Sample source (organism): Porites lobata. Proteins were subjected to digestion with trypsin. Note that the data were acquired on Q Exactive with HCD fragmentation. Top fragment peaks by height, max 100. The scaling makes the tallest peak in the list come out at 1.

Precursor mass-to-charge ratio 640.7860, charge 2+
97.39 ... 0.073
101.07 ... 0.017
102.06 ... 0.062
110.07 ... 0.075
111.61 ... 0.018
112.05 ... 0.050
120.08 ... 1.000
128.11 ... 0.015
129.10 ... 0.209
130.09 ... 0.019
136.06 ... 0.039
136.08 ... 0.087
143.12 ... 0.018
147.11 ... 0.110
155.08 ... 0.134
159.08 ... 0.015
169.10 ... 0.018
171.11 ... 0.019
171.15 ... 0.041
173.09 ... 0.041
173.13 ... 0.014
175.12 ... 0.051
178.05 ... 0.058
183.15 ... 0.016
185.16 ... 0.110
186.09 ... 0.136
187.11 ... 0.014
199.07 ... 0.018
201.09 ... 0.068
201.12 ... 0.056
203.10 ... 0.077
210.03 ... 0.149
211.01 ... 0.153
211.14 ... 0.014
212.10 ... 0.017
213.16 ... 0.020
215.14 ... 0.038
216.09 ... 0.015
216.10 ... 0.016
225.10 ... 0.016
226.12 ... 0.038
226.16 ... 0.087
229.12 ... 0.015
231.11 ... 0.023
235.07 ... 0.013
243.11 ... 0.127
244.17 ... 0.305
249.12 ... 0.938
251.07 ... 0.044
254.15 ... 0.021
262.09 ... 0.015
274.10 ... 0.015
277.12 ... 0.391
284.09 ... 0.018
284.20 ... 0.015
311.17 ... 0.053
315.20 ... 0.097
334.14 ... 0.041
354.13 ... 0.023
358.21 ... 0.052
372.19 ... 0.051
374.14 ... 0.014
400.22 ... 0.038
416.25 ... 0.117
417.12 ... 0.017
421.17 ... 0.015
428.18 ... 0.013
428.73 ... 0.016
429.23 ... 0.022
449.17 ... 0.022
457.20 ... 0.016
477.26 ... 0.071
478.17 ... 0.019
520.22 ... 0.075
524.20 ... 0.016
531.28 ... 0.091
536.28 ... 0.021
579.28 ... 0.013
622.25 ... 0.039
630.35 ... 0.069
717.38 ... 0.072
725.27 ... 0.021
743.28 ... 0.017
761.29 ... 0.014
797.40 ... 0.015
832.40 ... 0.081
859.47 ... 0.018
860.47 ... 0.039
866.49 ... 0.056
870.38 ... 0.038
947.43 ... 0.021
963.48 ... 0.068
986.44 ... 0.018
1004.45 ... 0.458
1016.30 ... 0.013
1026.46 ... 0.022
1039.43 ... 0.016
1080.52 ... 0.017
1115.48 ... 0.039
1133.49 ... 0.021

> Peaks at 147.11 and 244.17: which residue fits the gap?
It works out to 97.06, which fits proline (P) (residue mass 97.05).

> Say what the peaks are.
147.11 [y1] | 244.17 [y2] | 315.20 [y3] | 416.25 [y4] | 531.28 [y5] | 630.35 [y6] | 717.38 [y7] | 832.40 [y8] | 947.43 [y9] | 1004.45 [y10] | 1133.49 [y11] | 277.12 [b2] | 334.14 [b3] | 449.17 [b4] | 129.10 [y1-H2O] | 130.09 [y1-NH3] | 226.16 [y2-H2O] | 986.44 [y10-H2O] | 1115.48 [y11-H2O] | 249.12 [a2] | 421.17 [a4] | 155.08 [int TA-H2O] | 169.10 [int AP] | 173.09 [int TA] | 187.11 [int SV] | 417.12 [int EGDD] | 102.06 [immonium E] | 120.08 [immonium F]

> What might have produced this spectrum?
1. FEGDDSVDTAPK (prob. 99%)

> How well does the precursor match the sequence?
From the calculated m/z, 640.7857, an error of +0.5 ppm follows.

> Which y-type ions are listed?
y1, y2, y3, y4, y5, y6, y7, y8, y9, y10 and y11.